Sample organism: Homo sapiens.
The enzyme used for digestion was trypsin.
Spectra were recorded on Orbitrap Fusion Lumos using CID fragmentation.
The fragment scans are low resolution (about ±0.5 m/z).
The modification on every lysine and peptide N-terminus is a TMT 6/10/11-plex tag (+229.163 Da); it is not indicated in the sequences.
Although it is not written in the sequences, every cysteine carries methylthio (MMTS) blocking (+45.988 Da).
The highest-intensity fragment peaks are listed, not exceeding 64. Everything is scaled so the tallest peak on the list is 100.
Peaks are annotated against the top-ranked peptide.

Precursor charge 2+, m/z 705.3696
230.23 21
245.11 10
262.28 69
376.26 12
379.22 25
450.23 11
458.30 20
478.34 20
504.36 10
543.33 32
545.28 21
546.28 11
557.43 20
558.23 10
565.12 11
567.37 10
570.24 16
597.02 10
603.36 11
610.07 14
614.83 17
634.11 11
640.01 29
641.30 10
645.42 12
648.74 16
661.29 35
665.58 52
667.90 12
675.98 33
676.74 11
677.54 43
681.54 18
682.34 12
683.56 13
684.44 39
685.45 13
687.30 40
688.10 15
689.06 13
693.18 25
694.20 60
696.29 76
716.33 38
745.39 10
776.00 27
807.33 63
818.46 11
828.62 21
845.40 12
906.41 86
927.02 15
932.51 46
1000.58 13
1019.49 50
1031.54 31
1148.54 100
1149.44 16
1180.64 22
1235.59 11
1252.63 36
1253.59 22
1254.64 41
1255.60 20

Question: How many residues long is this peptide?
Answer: 10 residues in total.

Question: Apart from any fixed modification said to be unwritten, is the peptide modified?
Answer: Nope.

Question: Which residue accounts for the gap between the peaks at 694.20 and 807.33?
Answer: The residue mass of leucine or isoleucine (L/I) is 113.08, which matches the gap of 113.13.

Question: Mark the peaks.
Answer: y2 +SR = 262.28, y4 +IE = 504.36, y5 +V = 603.36, y6 +L = 716.33, y7 +E = 845.40, y8 +S = 932.51, y9 +V = 1031.54, b1 +C = 379.22, b3 +VS = 565.12, b4 +E = 694.20, b5 +L = 807.33, b6 +V = 906.41, b7 +I = 1019.49, b8 +E = 1148.54, b9 +S = 1235.59, y2-17 = 245.11, a2 = 450.23, precursor-18^2 = 696.29, b8 M+1 = 1149.44

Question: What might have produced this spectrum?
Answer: CVSELVIESR, 99%

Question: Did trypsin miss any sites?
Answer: None were missed.

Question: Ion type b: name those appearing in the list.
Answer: b1, b3, b4, b5, b6, b7, b8 and b9.

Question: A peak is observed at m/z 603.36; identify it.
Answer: The ion y5 accounts for m/z 603.36: the last 5 residues (VIESR), charge 1+.